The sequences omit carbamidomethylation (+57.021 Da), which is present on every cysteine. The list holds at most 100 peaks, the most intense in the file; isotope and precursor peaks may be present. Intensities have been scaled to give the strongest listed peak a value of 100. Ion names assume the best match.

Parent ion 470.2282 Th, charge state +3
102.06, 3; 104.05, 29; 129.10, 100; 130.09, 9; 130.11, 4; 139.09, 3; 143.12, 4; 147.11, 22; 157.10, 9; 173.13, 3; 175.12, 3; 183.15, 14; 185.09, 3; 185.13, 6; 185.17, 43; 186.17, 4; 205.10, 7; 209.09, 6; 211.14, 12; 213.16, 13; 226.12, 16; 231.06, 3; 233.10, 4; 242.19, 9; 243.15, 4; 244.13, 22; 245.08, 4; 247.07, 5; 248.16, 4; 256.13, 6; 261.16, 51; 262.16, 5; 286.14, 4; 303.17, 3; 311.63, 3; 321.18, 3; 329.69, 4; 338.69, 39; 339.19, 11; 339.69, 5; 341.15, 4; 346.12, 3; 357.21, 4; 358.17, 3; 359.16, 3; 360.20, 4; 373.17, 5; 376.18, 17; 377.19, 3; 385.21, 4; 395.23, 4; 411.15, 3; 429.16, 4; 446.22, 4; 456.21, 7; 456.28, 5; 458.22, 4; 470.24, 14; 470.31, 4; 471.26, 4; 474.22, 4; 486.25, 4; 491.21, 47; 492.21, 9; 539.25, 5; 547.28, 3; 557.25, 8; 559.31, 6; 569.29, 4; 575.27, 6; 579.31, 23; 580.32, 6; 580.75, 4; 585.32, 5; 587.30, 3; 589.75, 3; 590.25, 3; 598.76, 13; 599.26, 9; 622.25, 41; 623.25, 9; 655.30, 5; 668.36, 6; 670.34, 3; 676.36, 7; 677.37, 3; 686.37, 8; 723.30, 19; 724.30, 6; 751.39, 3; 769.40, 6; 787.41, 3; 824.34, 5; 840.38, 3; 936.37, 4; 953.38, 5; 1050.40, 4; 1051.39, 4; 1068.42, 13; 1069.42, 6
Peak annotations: [(147.11, "y_1"), (261.16, "y_2"), (376.18, "y_3"), (491.21, "y_4"), (622.25, "y_5"), (311.63, "y_5(2+)"), (723.30, "y_6"), (824.34, "y_7"), (953.38, "y_8"), (1068.42, "y_9"), (598.76, "y_10(2+)"), (655.30, "y_11(2+)"), (213.16, "b_2"), (456.28, "b_4"), (585.32, "b_5"), (686.37, "b_6"), (787.41, "b_7"), (129.10, "y_1-H2O"), (130.09, "y_1-NH3"), (243.15, "y_2-H2O"), (244.13, "y_2-NH3"), (358.17, "y_3-H2O"), (359.16, "y_3-NH3"), (936.37, "y_8-NH3"), (1050.40, "y_9-H2O"), (1051.39, "y_9-NH3"), (589.75, "y_10-H2O(2+)"), (590.25, "y_10-NH3(2+)"), (668.36, "b_6-H2O"), (769.40, "b_7-H2O"), (385.21, "b_7-H2O(2+)"), (185.17, "a_2"), (205.10, "int. TM-CO"), (231.06, "int. DD"), (233.10, "int. TM"), (242.19, "int. LK"), (245.08, "int. DE"), (247.07, "int. MD"), (346.12, "int. DET"), (357.21, "int. LKD"), (373.17, "int. KDE"), (474.22, "int. KDET"), (486.25, "int. LKDE"), (102.06, "E immonium"), (104.05, "M immonium"), (130.11, "y_1-H2O isotope"), (186.17, "a_2 isotope"), (262.16, "y_2 isotope"), (377.19, "y_3 isotope"), (492.21, "y_4 isotope"), (599.26, "y_10(2+) isotope"), (623.25, "y_5 isotope"), (724.30, "y_6 isotope"), (1069.42, "y_9 isotope")]
Best match: VLKDETTMDDNK (probable)
Mass error: +5.4 ppm; Precursor neutral mass: 1407.663 Da; Order not shown by the fragments: none

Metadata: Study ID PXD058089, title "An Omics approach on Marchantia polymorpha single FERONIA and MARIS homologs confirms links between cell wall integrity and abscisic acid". The sample comes from Marchantia polymorpha. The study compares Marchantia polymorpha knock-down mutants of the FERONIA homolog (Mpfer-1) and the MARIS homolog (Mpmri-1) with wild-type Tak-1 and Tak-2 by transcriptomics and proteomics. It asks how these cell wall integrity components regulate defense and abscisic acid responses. The sample: run type: fraction series; material: thallus with rhizoids; pooled conditions: Tak-1, Tak-2, Mpfer-1, Mpmri-1; extract: strong cation exchange fractionation; fraction: SCX fraction 5. Protease: trypsin. Data were collected with HCD fragmentation on Q Exactive Plus.